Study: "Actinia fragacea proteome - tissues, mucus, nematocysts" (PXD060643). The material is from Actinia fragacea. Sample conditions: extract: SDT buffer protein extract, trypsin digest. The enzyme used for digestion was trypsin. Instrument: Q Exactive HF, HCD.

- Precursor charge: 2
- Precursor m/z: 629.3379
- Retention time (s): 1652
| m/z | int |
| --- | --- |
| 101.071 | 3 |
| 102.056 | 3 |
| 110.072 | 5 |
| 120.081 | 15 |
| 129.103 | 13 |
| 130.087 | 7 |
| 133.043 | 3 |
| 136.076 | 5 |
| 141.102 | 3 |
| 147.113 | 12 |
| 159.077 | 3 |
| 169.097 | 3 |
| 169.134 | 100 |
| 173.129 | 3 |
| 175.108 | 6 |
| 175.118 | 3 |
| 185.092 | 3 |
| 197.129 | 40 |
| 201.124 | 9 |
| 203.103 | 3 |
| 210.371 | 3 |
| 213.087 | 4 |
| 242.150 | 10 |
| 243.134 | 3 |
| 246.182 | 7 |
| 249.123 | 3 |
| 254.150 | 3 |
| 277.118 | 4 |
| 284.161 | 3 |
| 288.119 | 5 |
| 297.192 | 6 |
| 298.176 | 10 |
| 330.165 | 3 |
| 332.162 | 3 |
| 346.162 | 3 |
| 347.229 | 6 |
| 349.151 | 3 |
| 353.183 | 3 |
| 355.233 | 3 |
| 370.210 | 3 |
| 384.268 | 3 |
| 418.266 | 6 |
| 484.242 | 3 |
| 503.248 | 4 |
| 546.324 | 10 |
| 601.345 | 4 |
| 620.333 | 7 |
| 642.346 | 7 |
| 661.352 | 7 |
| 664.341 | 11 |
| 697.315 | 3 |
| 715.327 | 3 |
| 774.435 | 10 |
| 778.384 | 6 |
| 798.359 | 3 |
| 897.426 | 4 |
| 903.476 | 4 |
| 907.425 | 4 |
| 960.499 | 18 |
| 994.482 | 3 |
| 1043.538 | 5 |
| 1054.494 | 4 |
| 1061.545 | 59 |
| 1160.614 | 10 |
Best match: PVTGELDQATVK, probability 0.99
Molecular formula: C54H92N14O20
Error: +0.0 ppm
Share of listed intensity explained: 70%
Bonds covered: 11 of 11
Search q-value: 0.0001
Termini: one end was not made by the enzyme
Order taken from the database: none
Ions assigned: [(101.071, "imm. Q"), (102.056, "imm. E"), (129.103, "y1-H2O+"), (130.087, "y1-NH3+"), (147.113, "y1+"), (159.077, "int TG"), (169.134, "a2+"), (173.129, "int VT-CO"), (197.129, "b2+"), (201.124, "int VT"), (243.134, "int EL"), (246.182, "y2+"), (288.119, "int TGE"), (298.176, "b3+"), (347.229, "y3+"), (418.266, "y4+"), (484.242, "b5+"), (546.324, "y5+"), (620.333, "prec-H2O++"), (661.352, "y6+"), (774.435, "y7+"), (903.476, "y8+"), (960.499, "y9+"), (994.482, "b10-H2O+"), (1043.538, "y10-H2O+"), (1061.545, "y10+"), (1160.614, "y11+")]